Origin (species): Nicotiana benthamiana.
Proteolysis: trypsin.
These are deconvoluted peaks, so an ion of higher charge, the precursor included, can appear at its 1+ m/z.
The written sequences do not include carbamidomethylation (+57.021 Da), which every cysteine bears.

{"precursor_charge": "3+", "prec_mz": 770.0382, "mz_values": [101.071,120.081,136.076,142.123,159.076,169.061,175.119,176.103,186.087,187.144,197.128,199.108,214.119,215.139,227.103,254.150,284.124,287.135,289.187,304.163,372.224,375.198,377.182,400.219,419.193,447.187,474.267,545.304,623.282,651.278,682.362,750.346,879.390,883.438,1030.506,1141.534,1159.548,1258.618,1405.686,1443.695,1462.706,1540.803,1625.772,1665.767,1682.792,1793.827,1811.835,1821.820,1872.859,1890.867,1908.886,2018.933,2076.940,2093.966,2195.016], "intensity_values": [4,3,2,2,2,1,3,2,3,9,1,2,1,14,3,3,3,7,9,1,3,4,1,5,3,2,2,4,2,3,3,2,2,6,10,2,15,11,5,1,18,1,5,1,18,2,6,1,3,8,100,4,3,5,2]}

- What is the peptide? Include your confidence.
  ITGQPEGYGFVEFNSHAVAER (confidence 0.99)

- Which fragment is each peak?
  immonium Q 101.071
immonium F 120.081
immonium Y 136.076
TG internal 159.076
y1+ 175.119
GQ internal 186.087
a2+ 187.144
b2-H2O+ 197.128
PE-CO internal 199.108
b2+ 215.139
PE internal 227.103
b3-H2O+ 254.150
PEG internal 284.124
y2-NH3+ 287.135
y2+ 304.163
a4+ 372.224
y3+ 375.198
b4+ 400.219
PEGY internal 447.187
y4+ 474.267
y5+ 545.304
PEGYGF internal 651.278
y6+ 682.362
y8+ 883.438
y9+ 1030.506
y10-H2O+ 1141.534
y10+ 1159.548
y11+ 1258.618
y12+ 1405.686
y13+ 1462.706
y14+ 1625.772
y15-NH3+ 1665.767
y15+ 1682.792
y16-H2O+ 1793.827
y16+ 1811.835
y17-H2O+ 1890.867
y17+ 1908.886
y18-H2O+ 2018.933
y19-NH3+ 2076.940
y19+ 2093.966
y20+ 2195.016